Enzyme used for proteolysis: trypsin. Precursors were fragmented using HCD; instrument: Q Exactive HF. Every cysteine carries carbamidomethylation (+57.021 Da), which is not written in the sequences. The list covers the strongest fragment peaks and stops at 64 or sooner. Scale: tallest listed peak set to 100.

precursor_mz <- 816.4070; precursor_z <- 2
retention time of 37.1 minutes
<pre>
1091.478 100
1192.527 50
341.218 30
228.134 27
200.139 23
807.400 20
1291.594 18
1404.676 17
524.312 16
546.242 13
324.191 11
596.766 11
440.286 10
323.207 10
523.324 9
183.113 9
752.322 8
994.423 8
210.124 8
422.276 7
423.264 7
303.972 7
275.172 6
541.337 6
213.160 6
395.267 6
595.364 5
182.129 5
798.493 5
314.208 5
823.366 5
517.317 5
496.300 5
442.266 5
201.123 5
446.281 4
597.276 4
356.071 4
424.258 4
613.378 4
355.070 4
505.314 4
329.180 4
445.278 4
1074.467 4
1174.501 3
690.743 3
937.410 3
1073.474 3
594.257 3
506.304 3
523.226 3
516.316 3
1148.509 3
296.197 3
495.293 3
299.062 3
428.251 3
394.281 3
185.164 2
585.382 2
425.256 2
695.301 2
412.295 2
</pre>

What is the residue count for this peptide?
Residues: 16.

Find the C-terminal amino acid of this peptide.
That is lysine (K).

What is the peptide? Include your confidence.
QVLVTPGNAGTACSEK (0.99)

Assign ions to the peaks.
183.113 = int. VT-H2O; 185.164 = int. VL-CO; 200.139 = a2; 201.123 = int. VT; 210.124 = b2-H2O; 213.160 = int. VL; 228.134 = b2; 296.197 = int. LVT-H2O; 314.208 = int. LVT; 323.207 = b3-H2O; 324.191 = b3-NH3; 341.218 = b3; 412.295 = a4; 422.276 = b4-H2O; 423.264 = b4-NH3; 440.286 = b4; 523.324 = b5-H2O; 524.312 = b5-NH3; 541.337 = b5; 546.242 = y11^2; 594.257 = y5; 596.766 = y12^2; 695.301 = y6; 752.322 = y7; 807.400 = prec-H2O^2; 823.366 = y8; 937.410 = y9; 994.423 = y10; 1073.474 = y11-H2O; 1091.478 = y11; 1192.527 = y12; 1291.594 = y13; 1404.676 = y14

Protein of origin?
Trifunctional purine biosynthetic protein adenosine-3 (GART, Q59A32), residues 29 to 44.

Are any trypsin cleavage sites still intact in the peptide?
Count: 0.

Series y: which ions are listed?
y5, y6, y7, y8, y9, y10, y11, y12, y13 and y14.

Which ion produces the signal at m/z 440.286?
Peak m/z 440.286 -> b4: the first 4 residues (QVLV), charge 1+.